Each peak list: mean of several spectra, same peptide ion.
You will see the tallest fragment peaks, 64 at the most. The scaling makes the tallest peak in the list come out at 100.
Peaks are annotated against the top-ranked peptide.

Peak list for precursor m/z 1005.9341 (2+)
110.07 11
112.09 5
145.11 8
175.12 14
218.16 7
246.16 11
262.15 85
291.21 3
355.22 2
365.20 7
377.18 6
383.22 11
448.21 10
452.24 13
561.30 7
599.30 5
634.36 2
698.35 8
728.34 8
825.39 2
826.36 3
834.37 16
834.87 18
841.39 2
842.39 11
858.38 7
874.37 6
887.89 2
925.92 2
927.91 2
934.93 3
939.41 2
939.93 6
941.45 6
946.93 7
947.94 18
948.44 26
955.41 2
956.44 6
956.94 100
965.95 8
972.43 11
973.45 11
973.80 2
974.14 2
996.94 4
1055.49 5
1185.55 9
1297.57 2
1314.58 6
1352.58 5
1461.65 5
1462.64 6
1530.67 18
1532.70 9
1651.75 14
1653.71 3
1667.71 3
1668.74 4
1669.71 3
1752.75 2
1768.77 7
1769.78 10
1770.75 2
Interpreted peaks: y1 175.12, y2 262.15, y3 377.18, y4 448.21, y5 561.30, y6 698.35, y7 858.38, y8 972.43, y10 1185.55, y11 1314.58, y12 1461.65, b1 246.16, b2 383.22, y8-NH3 955.41, y11-NH3 1297.57, y13-H3PO4 1530.67, y14-H3PO4 1667.71, y14-H3PO4++ 834.37, b2-H2O 365.20, b3-H3PO4 452.24, b4-H3PO4 599.30, b5-H3PO4 728.34, b6-H3PO4 842.39, b7-H3PO4 941.45, b8-H3PO4 1055.49, b10-H3PO4 1352.58, b13-H3PO4 1651.75, a1 218.16, a2 355.22, prec-H3PO4++ 956.94, prec-H2O++ 996.94, imm H 110.07, imm R-NH3 112.09, cleaved tag 145.11, y14-H3PO4++ isotope 834.87, y8 isotope 973.45, y12 isotope 1462.64, y14-H3PO4 isotope 1668.74
Possible identities:
1) [iTRAQ4plex]-THS[Phospho]FENVNC[Carbamidomethyl]HLADSR (0.99)
Mods: an iTRAQ 4-plex tag on the N-terminus, phosphorylation on S3 and carbamidomethylation on C9; Explained intensity: 77%; Bonds covered: 13 of 14; Protein: DENN domain-containing protein 4C (Dennd4c, A6H8H2); Species: Mus musculus; Stretches of unproven order: N6-V7

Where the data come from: The material is from Mus musculus. The method of fragmentation was HCD.